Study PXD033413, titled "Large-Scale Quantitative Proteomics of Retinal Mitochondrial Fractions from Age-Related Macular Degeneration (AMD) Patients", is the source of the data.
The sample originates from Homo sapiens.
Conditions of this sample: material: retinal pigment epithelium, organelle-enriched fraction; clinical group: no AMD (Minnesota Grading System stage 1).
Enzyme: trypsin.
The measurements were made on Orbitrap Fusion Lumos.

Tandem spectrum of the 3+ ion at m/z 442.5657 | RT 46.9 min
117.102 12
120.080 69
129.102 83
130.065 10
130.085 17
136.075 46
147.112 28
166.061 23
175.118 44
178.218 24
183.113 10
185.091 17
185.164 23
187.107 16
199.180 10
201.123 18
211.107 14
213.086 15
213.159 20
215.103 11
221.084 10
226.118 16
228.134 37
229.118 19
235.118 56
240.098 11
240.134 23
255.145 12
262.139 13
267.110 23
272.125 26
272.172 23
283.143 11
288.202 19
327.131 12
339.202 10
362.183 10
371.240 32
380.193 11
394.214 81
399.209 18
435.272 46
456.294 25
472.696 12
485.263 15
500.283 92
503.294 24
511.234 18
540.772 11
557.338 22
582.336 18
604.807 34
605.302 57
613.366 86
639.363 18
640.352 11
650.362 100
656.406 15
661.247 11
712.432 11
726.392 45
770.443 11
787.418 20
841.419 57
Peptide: VQEKDSGFFLR (0.99)
Modifications: none
Molecular formula: C60H92N16O18
Theoretical neutral mass: 1324.6776 Da
Mass error: -1.7 ppm
Matched intensity: 28%
Organism: Homo sapiens
Observed mass: 1324.675 Da
Residues whose order the peaks leave open: V1-Q2, E3-K4
Peak assignments: 120.080 [imm(F)] | 175.118 [y1] | 211.107 [b2-NH3] | 228.134 [b2] | 288.202 [y2] | 435.272 [y3] | 511.234 [b9-NH3++] | 540.772 [y9-H2O++] | 582.336 [y4] | 604.807 [y10-H2O++] | 605.302 [y10-NH3++] | 639.363 [y5] | 726.392 [y6] | 841.419 [y7]